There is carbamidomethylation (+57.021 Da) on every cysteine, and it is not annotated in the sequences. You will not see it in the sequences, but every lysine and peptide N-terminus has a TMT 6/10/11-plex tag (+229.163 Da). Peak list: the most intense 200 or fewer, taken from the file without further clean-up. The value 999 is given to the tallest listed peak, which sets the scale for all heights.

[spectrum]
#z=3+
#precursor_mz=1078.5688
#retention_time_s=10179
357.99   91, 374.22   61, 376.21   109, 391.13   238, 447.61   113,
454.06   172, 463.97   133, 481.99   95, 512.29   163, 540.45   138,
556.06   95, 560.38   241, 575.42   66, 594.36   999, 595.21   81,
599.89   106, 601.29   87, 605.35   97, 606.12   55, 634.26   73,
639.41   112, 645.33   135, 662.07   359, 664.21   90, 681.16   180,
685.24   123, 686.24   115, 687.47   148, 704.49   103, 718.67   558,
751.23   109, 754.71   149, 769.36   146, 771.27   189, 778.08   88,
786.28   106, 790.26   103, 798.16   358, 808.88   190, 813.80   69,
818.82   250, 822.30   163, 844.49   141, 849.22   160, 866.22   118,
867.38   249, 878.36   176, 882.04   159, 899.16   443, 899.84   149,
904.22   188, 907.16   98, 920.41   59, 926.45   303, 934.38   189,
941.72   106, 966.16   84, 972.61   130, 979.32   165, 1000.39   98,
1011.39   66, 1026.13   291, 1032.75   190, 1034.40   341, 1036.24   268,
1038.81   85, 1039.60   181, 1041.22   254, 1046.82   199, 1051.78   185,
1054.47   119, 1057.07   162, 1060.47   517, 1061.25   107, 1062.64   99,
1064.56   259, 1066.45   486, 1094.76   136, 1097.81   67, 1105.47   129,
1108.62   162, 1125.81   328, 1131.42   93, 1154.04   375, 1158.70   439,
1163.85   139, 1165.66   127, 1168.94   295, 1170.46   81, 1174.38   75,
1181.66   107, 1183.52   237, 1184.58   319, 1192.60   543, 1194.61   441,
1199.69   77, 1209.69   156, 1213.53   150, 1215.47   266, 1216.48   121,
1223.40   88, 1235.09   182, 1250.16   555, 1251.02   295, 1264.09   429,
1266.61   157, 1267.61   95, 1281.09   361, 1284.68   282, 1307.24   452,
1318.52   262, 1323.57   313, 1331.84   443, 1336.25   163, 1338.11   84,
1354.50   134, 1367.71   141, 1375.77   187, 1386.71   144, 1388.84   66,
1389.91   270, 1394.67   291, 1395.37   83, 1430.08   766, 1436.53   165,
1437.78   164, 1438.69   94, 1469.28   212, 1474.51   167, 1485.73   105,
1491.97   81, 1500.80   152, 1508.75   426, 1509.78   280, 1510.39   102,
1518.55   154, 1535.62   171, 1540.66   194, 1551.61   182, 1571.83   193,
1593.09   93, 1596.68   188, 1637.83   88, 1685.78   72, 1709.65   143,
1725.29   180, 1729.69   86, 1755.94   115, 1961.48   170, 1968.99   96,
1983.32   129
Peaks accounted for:
ion	m/z
y(1)	376.21
y(3)	575.42
y(7)	1094.76
y(8)	1181.66
y(11)	1508.75
y(12)	1637.83
y(13)++	899.16
y(16)++	1041.22
b(6)	926.45
b(9)	1266.61
b(10)	1323.57
b(19)++	1184.58
b(23)++	1430.08
y(10)-NH3 or b(22)++	1394.67
b(9) M+1	1267.61
y(11) M+1	1509.78
Peptide: QPFPNIVQLGLCEPETSEVYQQAK, 0.90
Modified residues: only the fixed ones | Precursor error: +0.1 ppm | Matched intensity: 14% | Protein match: Apoptotic protease-activating factor 1 (APAF1, O14727) | Protein's organism: Homo sapiens

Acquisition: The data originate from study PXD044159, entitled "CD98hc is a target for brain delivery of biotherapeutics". Origin (species): Homo sapiens. Proteolysis: trypsin. Spectra were recorded on Orbitrap Fusion using CID fragmentation. Expect fragment mass errors of up to 0.5 m/z.